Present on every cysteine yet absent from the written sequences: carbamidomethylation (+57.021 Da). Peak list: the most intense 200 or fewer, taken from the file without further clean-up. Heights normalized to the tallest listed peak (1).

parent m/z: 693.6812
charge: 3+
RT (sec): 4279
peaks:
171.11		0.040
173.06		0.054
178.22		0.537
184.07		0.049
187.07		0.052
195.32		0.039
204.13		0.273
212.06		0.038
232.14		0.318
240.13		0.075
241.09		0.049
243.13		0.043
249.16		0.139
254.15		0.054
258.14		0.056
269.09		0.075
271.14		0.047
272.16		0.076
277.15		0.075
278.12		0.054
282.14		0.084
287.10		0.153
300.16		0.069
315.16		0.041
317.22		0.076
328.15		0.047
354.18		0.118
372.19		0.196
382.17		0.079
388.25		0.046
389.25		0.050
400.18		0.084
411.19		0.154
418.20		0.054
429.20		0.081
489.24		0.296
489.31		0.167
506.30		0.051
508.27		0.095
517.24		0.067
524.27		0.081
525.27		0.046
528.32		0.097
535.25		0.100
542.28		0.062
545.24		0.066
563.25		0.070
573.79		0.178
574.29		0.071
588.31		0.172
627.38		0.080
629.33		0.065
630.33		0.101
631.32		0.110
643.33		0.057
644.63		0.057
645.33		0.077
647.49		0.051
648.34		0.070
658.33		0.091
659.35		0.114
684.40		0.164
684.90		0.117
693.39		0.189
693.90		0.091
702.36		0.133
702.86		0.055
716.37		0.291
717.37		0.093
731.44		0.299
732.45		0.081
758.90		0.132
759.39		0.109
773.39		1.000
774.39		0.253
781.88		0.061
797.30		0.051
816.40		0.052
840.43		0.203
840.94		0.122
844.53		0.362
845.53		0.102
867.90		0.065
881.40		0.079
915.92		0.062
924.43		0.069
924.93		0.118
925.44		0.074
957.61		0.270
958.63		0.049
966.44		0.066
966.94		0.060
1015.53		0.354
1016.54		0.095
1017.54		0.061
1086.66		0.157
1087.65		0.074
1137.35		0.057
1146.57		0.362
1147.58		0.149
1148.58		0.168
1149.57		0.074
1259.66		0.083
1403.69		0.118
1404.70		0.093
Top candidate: GDGGIYIGSIMK(gg)GGAVAADGR
Conf.: very high
Modifications: a diglycine remnant of ubiquitin on K12 | Calculated monoisotopic mass: 2078.0215 Da | Mass error: +0.1 ppm | Intensity explained: 51% | Bond coverage: 15 of 20 | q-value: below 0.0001 | Residues the ladder does not order: G1-D2, G8-S9, A18-D19, G20-R21
What each peak is: 232.14 y2, 418.20 y4, 489.24 y5, 588.31 y6, 659.35 y7, 716.37 y8, 773.39 y9, 1015.53 y10, 508.27 y10(2+), 1146.57 y11, 573.79 y11(2+), 1259.66 y12, 630.33 y12(2+), 1403.69 y14, 702.36 y14(2+), 758.90 y15(2+), 840.43 y16(2+), 173.06 b2, 287.10 b4, 400.18 b5, 563.25 b6, 212.06 b3-H2O, 269.09 b4-H2O, 382.17 b5-H2O, 545.24 b6-H2O, 658.33 b7-H2O, 372.19 a5, 535.25 a6, 171.11 internal GI, 187.07 internal AD, 249.16 internal IY-CO, 277.15 internal IY, 574.29 y11(2+) iso1, 702.86 y14(2+) iso1, 717.37 y8 iso1, 774.39 y9 iso1, 1016.54 y10 iso1, 1017.54 y10 iso2, 1147.58 y11 iso1, 1148.58 y11 iso2, 1149.57 y11 iso3, 1404.70 y14 iso1

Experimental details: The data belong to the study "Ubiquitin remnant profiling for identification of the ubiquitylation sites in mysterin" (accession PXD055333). The sample was prepared from Homo sapiens. Sample conditions: strain: HEK293T; material: cells; genotype: mysterin RZ finger mutant (H4509A) overexpression; extract: K-ε-GG ubiquitin remnant peptide enrichment. The digest was prepared with trypsin. Note that the data were acquired on Orbitrap Fusion Lumos with HCD fragmentation.